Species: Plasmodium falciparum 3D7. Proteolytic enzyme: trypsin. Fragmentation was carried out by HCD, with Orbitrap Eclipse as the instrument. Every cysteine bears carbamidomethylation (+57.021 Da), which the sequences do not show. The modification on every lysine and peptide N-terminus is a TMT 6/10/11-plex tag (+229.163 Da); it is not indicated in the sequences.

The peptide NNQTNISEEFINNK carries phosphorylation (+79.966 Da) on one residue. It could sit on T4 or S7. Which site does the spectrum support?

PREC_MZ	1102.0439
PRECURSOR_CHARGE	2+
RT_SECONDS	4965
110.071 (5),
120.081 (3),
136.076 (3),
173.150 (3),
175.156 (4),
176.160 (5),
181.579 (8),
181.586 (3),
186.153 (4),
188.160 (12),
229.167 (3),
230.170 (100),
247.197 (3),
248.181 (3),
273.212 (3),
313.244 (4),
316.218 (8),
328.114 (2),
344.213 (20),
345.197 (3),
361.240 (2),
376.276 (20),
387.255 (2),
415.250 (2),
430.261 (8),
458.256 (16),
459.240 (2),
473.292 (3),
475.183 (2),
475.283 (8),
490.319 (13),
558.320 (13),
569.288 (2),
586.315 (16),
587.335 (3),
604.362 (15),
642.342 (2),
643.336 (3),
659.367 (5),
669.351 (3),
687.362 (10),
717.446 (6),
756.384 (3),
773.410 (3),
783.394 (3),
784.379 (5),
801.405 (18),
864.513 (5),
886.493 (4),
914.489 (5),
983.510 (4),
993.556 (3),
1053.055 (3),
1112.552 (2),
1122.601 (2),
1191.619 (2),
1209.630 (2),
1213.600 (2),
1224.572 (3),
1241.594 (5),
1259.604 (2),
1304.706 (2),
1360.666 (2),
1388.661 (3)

There is a fit between b4 at 687.362, b5 at 801.405 and b6 at 914.489 and S7, and none between b4 at 687.362, b5 at 801.405 and b6 at 914.489 and T4. The modification lies on S7, hence NNQTNIS[Phospho]EEFINNK.

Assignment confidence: 99%
Peak labels:
120.08	imm F
230.17	whole tag
316.22	a1
344.21	b1
376.28	y1
430.26	a2
458.26	b2
473.29	y2-NH3
490.32	y2
558.32	a3
569.29	b3-NH3
586.32	b3
587.34	y3-NH3
604.36	y3
659.37	a4
669.35	b4-H2O
687.36	b4
717.45	y4
773.41	a5
783.39	b5-H2O
784.38	b5-NH3
801.41	b5
864.51	y5
886.49	a6
914.49	b6
983.51	b7-H3PO4
993.56	y6
1053.06	parent-H3PO4++
1112.55	b8-H3PO4
1122.60	y7
1191.62	y8-H3PO4
1241.59	b9-H3PO4
1304.71	y9-H3PO4
1388.66	b10-H3PO4